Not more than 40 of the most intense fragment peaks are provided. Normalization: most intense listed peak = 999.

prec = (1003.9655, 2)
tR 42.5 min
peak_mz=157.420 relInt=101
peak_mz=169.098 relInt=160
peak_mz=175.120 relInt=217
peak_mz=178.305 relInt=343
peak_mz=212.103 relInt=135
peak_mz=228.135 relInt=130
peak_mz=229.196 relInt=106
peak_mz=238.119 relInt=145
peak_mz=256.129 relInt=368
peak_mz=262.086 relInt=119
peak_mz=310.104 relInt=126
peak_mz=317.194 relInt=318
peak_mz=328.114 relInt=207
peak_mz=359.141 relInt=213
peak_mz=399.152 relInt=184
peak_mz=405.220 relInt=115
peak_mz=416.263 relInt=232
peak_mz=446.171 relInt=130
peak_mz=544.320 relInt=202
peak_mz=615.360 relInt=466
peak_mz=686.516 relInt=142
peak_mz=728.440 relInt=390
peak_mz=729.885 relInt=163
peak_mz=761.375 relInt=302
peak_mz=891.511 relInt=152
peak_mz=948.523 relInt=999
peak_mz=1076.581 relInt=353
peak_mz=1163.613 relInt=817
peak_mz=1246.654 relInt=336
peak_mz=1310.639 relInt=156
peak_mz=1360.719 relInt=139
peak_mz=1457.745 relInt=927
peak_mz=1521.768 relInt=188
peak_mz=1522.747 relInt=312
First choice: DDPASPNM[+15.9949]SQGYLAQVAAR - weak, 50% or DDPASPNM[+15.9949]SQGYIAQVAAR - weak, 50%
I/L variants: identical fragment masses.
Neutral mass: 2005.916 Da
Peak annotations for the first candidate:
int PA	169.098
y1	175.120
int PN	212.103
int QV	228.135
int PAS-H2O	238.119
int PAS	256.129
int NM[+15.9949]	262.086
b3-H2O	310.104
y3	317.194
b3	328.114
int PNM[+15.9949]	359.141
b4	399.152
y4	416.263
int SPNM[+15.9949]	446.171
y5	544.320
y6	615.360
y7	728.440
y14++	761.375
y8	891.511
y9	948.523
y10	1076.581
y11	1163.613
y12-CH4SO	1246.654
y12	1310.639
y14-CH4SO	1457.745
y14	1521.768

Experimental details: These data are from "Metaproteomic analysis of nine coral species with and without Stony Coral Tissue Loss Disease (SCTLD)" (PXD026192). Metaproteomic survey of the coral holobiont in nine reef-building coral species sampled as apparently healthy colonies or colonies with Stony Coral Tissue Loss Disease (SCTLD), to find molecular traits of disease progression shared across species. The runs here cover six species. Experimental condition: organism: Pseudodiploria strigosa; material: coral nubbin (tissue with skeleton). Proteolysis: trypsin. What were the spectra measured on? Orbitrap Fusion Lumos.